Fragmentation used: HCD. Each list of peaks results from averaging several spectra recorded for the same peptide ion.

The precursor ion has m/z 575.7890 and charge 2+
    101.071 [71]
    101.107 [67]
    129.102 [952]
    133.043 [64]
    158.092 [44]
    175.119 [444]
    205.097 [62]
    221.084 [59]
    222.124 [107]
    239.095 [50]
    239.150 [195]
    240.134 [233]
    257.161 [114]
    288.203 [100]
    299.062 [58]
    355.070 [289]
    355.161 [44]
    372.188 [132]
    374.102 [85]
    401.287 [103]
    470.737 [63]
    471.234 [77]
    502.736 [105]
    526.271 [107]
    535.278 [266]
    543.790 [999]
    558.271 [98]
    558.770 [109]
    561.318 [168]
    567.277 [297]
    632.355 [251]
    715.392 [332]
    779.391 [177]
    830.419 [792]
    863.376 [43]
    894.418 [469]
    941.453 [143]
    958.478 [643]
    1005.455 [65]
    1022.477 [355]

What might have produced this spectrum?
KQDM(+15.99)AC(+57.02)LIR
Estimated confidence: 0.99

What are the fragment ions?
{"543.790": "precursor-CH4SO++", "830.419": "y7-CH4SO+", "958.478": "y8-CH4SO+", "894.418": "y7+", "175.119": "y1+", "1022.477": "y8+", "715.392": "y6-CH4SO+", "567.277": "precursor-NH3++", "632.355": "y5+", "240.134": "b2-NH3+", "239.150": "b2-H2O+", "779.391": "y6+", "561.318": "y4+", "372.188": "b3+", "257.161": "b2+", "526.271": "b5-CH4SO+", "502.736": "y8-H2O++", "401.287": "y3+", "288.203": "y2+", "101.071": "Q immonium", "101.107": "a1+", "1005.455": "y8-NH3+", "133.043": "C(cam) immonium", "355.161": "b3-NH3+", "158.092": "y1-NH3+", "863.376": "b7+"}

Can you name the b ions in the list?
b2, b3 and b7.

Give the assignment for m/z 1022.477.
At m/z 1022.477 the ion is y8+, which denotes the last 8 residues (QDMACLIR), charge 1+.